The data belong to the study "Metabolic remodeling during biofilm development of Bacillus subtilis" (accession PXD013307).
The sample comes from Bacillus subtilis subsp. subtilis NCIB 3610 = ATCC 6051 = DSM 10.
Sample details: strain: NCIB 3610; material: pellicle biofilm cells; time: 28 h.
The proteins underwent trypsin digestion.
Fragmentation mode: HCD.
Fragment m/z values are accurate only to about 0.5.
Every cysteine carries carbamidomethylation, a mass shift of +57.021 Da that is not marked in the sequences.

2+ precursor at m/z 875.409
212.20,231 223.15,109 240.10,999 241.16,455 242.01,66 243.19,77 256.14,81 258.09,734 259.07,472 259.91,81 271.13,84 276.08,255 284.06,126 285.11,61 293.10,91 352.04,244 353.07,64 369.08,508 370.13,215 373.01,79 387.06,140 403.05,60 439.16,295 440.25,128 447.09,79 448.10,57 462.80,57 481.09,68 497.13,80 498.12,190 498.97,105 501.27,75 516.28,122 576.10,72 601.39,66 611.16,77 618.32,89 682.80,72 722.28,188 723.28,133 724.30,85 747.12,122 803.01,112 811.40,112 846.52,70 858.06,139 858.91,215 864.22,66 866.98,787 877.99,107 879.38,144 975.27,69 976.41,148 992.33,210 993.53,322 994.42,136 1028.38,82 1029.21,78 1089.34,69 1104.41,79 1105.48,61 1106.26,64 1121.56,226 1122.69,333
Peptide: EQEELENRPWYEK, 0.99
PTMs: none
Formula: C77H112N20O27
Monoisotopic mass: 1748.8006 Da
Cleavages seen: 8 of 12
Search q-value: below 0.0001
From protein: Phage integrase (zpaO, S5DPV4)
Observed mass: 1748.803 Da
Fragment assignments: 276.08 y2; 439.16 y3; 722.28 y5; 992.33 y7; 1121.56 y8; 258.09 b2; 387.06 b3; 516.28 b4; 1028.38 b8; 1104.41 y8-NH3; 240.10 b2-H2O; 369.08 b3-H2O; 498.12 b4-H2O; 611.16 b5-H2O; 1105.48 y8-NH3 isotope